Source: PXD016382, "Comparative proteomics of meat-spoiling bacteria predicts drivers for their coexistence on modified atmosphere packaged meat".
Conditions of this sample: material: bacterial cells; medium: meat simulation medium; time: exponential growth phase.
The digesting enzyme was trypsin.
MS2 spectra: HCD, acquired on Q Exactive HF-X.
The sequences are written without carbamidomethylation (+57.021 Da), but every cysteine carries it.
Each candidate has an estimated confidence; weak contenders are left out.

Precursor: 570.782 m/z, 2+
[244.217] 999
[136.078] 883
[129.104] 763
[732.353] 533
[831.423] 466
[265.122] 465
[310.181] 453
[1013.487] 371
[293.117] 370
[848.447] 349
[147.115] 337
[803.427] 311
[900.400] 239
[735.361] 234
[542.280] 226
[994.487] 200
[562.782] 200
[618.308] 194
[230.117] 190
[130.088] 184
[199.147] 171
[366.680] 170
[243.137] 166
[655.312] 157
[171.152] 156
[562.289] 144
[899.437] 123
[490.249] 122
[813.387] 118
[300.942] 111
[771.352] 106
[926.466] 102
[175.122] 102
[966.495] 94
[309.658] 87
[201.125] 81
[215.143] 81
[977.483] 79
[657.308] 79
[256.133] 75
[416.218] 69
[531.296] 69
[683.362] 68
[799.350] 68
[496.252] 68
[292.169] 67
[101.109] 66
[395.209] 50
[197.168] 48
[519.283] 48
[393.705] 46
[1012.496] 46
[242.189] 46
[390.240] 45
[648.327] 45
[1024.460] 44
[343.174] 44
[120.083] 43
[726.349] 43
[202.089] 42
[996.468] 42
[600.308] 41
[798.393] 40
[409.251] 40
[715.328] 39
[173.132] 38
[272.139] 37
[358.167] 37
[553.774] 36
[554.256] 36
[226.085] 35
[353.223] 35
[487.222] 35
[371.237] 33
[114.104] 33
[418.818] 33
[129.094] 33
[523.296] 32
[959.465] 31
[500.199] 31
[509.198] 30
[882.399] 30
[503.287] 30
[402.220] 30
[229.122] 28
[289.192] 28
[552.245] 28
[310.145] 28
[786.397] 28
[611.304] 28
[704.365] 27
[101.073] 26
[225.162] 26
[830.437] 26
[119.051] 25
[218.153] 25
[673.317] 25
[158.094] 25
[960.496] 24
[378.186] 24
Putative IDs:
1) YELSEETAAK (prob. 99%)
Elemental formula: C49H77N11O20
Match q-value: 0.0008
Neutral mass: 1139.549 Da
Peak identities: 136.078 (imm. Y), 129.104 (y1-H2O), 831.423 (y8-NH3), 265.122 (a2), 293.117 (b2), 848.447 (y8), 147.115 (y1), 735.361 (y7), 130.088 (y1-NH3), 201.125 (y2-NH3), 977.483 (y9), 416.218 (y8-NH3^2), 101.109 (imm. K), 519.283 (y5), 390.240 (y4), 648.327 (y6), 289.192 (y3), 830.437 (y8-H2O), 218.153 (y2)